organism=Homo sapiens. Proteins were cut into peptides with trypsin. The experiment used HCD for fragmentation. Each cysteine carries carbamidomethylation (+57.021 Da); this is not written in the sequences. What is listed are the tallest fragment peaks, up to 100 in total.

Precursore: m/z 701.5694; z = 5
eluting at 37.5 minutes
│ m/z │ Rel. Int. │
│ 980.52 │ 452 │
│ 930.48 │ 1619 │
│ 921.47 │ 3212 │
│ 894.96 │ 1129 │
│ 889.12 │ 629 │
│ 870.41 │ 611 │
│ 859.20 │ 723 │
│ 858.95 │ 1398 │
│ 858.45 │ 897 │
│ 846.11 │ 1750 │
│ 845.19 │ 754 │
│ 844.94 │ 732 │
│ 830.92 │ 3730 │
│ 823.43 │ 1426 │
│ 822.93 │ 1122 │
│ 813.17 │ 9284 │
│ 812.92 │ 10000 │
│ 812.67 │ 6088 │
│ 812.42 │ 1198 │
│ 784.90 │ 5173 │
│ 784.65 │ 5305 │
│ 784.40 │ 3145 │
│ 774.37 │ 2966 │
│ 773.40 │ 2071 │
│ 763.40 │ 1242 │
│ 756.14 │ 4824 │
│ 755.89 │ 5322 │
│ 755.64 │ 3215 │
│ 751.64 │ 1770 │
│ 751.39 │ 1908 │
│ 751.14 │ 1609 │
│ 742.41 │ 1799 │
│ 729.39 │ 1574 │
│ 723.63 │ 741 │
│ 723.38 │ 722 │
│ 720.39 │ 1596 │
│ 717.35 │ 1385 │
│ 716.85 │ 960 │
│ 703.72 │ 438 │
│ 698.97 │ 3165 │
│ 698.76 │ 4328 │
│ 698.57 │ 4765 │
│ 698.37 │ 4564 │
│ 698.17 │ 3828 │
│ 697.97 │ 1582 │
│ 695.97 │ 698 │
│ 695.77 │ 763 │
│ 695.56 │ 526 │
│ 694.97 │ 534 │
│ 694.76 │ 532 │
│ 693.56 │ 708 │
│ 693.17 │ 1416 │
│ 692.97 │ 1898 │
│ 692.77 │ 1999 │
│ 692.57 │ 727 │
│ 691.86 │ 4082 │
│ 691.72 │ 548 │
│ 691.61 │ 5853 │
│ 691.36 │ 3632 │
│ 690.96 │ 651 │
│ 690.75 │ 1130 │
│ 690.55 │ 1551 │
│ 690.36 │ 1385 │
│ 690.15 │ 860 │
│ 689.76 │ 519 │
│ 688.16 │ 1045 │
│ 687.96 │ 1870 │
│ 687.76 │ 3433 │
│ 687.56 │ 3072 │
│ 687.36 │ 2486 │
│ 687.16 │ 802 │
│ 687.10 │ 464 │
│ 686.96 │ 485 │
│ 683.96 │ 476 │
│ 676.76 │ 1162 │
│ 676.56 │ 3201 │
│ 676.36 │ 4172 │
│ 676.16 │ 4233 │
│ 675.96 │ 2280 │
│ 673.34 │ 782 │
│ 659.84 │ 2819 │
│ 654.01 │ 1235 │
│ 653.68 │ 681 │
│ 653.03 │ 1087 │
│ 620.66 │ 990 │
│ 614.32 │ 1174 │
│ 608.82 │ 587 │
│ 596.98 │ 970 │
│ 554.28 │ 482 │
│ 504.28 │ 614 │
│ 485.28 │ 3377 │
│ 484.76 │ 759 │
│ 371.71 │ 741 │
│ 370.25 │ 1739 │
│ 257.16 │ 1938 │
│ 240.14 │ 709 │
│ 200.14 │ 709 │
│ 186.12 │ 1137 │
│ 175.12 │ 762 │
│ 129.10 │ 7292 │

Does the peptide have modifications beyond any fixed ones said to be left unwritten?
No, nothing to report.

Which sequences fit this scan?
AGKIDEKPETFESLVAKLNDAERELSEISER
How sure: 0.99

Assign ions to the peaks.
175.12 -> y1, 240.14 -> b3-NH3, 257.16 -> b3, 370.25 -> b4, 371.71 -> b7^2, 484.76 -> b9^2, 485.28 -> b5, 504.28 -> y4, 554.28 -> y14^3, 596.98 -> y15^3, 608.82 -> b11^2, 614.32 -> b6, 620.66 -> y16^3, 653.03 -> b18^3, 653.68 -> y17^3, 654.01 -> y17^3 M+1, 659.84 -> y11^2, 673.34 -> b12^2, 675.96 -> y29^5, 676.16 -> y29^5 M+1, 676.36 -> y29^5 M+2, 676.56 -> y29^5 M+3, 687.36 -> y30^5, 687.56 -> y30^5 M+1, 687.76 -> y30^5 M+2, 687.96 -> y30^5 M+3, 697.97 -> parent-H2O^5, 698.17 -> parent-NH3^5, 698.37 -> parent-NH3^5 M+1, 698.57 -> parent-NH3^5 M+2, 698.76 -> parent-NH3^5 M+3, 716.85 -> b13^2, 717.35 -> y12^2, 720.39 -> y19^3, 729.39 -> b20^3, 742.41 -> b7, 763.40 -> y20^3, 773.40 -> b14^2, 774.37 -> y13^2, 812.42 -> y21^3, 822.93 -> b15^2, 823.43 -> b15^2 M+1, 830.92 -> y14^2, 846.11 -> y22^3, 858.45 -> b16^2, 858.95 -> b16^2 M+1, 889.12 -> y23^3, 894.96 -> y15^2, 921.47 -> y24^3, 930.48 -> y16^2